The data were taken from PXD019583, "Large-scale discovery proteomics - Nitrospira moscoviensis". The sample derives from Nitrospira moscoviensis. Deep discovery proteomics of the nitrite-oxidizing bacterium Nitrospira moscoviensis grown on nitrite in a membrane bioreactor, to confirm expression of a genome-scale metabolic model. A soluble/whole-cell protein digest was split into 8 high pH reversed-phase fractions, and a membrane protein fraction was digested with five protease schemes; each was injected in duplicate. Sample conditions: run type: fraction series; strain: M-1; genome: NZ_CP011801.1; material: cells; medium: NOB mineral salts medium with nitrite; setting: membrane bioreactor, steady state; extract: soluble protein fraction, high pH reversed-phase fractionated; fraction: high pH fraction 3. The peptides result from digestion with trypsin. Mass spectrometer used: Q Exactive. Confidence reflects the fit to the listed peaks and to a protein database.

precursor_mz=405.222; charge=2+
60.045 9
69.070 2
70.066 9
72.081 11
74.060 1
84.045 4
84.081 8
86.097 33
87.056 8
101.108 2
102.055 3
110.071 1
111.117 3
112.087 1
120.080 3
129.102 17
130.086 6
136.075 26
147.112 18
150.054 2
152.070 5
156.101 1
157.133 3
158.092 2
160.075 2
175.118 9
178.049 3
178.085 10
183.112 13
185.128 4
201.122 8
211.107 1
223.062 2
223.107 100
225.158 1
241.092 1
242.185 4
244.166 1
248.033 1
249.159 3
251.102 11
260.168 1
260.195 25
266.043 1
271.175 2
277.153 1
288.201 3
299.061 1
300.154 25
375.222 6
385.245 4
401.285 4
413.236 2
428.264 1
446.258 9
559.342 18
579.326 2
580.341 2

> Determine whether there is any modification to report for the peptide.
No reportable modification.

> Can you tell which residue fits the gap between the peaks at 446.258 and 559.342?
Observed 113.084, residue mass 113.084, matched to leucine or isoleucine (L/I).

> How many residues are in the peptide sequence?
Peptide length = 7 residues.

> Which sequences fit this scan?
SYLADLK
ID confidence: very high, 99%
Not ruled out: none found

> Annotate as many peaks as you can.
a2: 223.11
imm. L/I: 86.10
imm. Y: 136.08
y2: 260.20
int. LAD: 300.15
y5: 559.34
y1: 147.11
y1-H2O: 129.10
b2: 251.10
a1: 60.05
y4: 446.26
imm. K-NH3: 84.08
y3: 375.22
y1-NH3: 130.09
y2-H2O: 242.19
int. LA: 185.13
int. YL-CO: 249.16
int. LA-CO: 157.13
int. LADL: 413.24
imm. K: 101.11
int. YL: 277.15